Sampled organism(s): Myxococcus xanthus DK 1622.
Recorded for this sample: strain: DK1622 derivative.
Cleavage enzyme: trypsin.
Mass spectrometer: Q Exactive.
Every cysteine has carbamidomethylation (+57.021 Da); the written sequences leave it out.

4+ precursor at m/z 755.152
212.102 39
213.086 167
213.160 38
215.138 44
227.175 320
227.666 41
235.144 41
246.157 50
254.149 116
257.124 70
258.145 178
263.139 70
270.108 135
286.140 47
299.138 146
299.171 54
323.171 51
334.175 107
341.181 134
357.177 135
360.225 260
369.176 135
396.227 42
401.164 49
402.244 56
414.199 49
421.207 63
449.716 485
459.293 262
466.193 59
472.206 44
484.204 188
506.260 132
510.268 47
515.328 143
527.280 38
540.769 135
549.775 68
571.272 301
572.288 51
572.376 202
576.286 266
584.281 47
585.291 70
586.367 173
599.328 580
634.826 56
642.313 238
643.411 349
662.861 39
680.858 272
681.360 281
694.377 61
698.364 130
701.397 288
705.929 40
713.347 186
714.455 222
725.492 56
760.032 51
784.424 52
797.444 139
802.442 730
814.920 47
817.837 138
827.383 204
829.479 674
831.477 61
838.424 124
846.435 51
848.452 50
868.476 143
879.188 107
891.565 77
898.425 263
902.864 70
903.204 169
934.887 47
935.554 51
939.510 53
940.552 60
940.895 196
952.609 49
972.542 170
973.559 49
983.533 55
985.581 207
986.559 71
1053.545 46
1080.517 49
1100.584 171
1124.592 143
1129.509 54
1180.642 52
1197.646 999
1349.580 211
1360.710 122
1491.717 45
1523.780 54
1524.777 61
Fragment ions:
b2: 227.175
internal AAN: 257.124
internal SAV: 258.145
internal PDG: 270.108
internal PTS: 286.140
internal NAL: 299.171
internal AVY: 334.175
internal DAVA: 357.177
y4: 360.225
internal PDGV: 369.176
internal PTSD: 401.164
internal SAVY: 421.207
y5: 459.293
internal PTSDA: 472.206
internal PDGVD: 484.204
internal PTSDAV: 571.272
y6: 572.376
y13++: 599.328
y7: 643.411
y14++: 680.858
y14++ isotope: 681.360
b7: 698.364
y8: 714.455
b8: 797.444
y9: 829.479
b9: 868.476
b10: 939.510
b11: 1053.545
y12: 1100.584
b12: 1124.592
y13: 1197.646
y14: 1360.710
y15: 1523.780
y15 isotope: 1524.777
Putative IDs:
1. LLPTSDAVAANALSAVYYPDGVDAALVGGVK - 0.99
Modified residues: none
Elemental formula: C136H217N33O44
Monoisotopic mass: 3016.5757 Da
Explained intensity: 49%
Cleavages seen: 17 of 30
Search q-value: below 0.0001
Source protein: Aminotransferase, class V (MXAN_0256, Q1DFN6)
Protein's organism: Myxococcus xanthus
Probable co-eluting peptide: STWNFHLGGEYGITDALQVR (3+), giving y3 402.244, y4 515.328, y5 586.367, y6 701.397, y7 802.442, y9 972.542, b10 1129.509